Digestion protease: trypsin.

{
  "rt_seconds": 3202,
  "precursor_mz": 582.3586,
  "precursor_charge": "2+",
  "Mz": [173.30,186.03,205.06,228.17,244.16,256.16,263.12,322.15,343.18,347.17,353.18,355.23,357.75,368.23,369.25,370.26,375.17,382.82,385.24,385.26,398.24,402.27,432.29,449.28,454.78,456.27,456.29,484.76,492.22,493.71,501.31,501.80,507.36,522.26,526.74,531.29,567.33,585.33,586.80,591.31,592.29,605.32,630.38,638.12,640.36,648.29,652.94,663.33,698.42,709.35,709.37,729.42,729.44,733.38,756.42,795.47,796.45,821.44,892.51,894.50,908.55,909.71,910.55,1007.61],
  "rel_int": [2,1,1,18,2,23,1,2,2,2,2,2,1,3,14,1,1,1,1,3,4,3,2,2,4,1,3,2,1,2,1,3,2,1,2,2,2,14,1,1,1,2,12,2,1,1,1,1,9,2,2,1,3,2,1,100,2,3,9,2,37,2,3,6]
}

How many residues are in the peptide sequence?
10 amino acid residues.

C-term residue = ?
R, that is, arginine.

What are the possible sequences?
[+57.0215]-VVLPIEAPIR
Assignment confidence: very likely

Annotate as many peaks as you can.
228.17 → a_2
256.16 → b_2
368.23 → y_3-NH3
369.25 → b_3
385.26 → y_3
398.24 → y_7^2
454.78 → y_8^2
456.29 → y_4
567.33 → y_5-H2O
585.33 → y_5
698.42 → y_6
795.47 → y_7
908.55 → y_8
1007.61 → y_9

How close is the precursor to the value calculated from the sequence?
The mass error is -4.1 ppm, as the calculated m/z is 582.3610.